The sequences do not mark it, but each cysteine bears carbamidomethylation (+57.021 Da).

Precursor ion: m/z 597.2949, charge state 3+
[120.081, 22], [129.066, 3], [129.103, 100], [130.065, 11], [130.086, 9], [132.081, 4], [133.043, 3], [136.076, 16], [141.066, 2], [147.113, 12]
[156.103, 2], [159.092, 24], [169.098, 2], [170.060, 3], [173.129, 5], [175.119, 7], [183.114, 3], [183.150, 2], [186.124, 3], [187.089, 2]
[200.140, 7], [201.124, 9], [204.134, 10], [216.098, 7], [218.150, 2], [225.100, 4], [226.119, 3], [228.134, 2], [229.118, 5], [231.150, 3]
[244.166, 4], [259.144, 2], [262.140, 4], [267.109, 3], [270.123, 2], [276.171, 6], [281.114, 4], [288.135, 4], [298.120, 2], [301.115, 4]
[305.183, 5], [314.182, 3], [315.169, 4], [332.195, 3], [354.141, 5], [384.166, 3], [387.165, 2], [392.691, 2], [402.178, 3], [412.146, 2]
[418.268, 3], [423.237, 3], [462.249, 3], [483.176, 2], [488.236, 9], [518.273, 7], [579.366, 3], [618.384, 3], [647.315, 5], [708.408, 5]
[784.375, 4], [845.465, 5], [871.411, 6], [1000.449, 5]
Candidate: FKWTNIESHEWQGK
Confidence: 99%
PTMs: none; Chemical formula: C83H116N22O23; Error: +2.5 ppm; Share of listed intensity explained: 57%; Bond coverage: 10 of 13; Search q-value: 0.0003; Neutral mass: 1788.863 Da
Annotation: y1 at 147.113; y2 at 204.134; y3 at 332.195; y4 at 518.273; y5 at 647.315; y6 at 784.375; y6^2+ at 392.691; y7 at 871.411; y8 at 1000.449; b2 at 276.171; b3 at 462.249; y1-H2O at 129.103; y1-NH3 at 130.086; y2-H2O at 186.124; y3-H2O at 314.182; y3-NH3 at 315.169; b2-NH3 at 259.144; internal ESH at 354.141; internal WTN-H2O at 384.166; internal WTN at 402.178; imm F at 120.081; imm W at 159.092

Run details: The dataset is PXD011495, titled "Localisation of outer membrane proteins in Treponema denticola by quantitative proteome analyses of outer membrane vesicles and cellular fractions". Organism(s): Treponema denticola ATCC 35405. Recorded for this sample: strain: ATCC 35405. Cleavage enzyme: trypsin. Fragmentation was carried out by HCD, with Q Exactive as the instrument.